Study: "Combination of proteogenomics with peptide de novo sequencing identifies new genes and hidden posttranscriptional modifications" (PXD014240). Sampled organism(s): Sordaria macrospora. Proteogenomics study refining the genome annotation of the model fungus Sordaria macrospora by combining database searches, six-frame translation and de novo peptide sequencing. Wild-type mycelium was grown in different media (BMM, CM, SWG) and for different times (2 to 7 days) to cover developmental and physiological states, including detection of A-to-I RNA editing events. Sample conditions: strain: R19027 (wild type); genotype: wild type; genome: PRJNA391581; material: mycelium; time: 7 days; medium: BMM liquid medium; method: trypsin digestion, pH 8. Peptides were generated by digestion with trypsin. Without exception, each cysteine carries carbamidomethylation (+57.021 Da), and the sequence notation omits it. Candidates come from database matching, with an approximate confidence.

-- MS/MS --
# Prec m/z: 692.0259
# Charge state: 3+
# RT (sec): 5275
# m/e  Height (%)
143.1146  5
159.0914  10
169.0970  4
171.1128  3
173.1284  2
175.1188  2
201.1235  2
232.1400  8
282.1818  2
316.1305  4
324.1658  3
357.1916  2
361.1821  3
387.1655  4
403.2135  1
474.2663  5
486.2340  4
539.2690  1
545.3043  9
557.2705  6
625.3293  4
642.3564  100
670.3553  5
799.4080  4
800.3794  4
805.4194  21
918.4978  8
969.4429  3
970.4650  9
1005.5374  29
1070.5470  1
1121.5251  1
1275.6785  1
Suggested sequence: AVWEALENGVSLYPALEGR (firm, 99%)
Mods: none; Intensity explained: 91%; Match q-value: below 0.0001; Neutral mass: 2073.056 Da
Fragment annotation: imm W 159.09 | int(PA) 169.10 | b2 171.11 | int(SL-CO) 173.13 | y1 175.12 | int(SL) 201.12 | y2 232.14 | int(PAL) 282.18 | int(WE) 316.13 | b3 357.19 | y3 361.18 | int(WEA) 387.17 | y7++ 403.21 | y4 474.27 | b4 486.23 | y5 545.30 | b5 557.27 | y6-NH3 625.33 | y6 642.36 | b6 670.36 | y7 805.42 | y8 918.50 | b9 970.47 | y9 1005.54 | y12 1275.68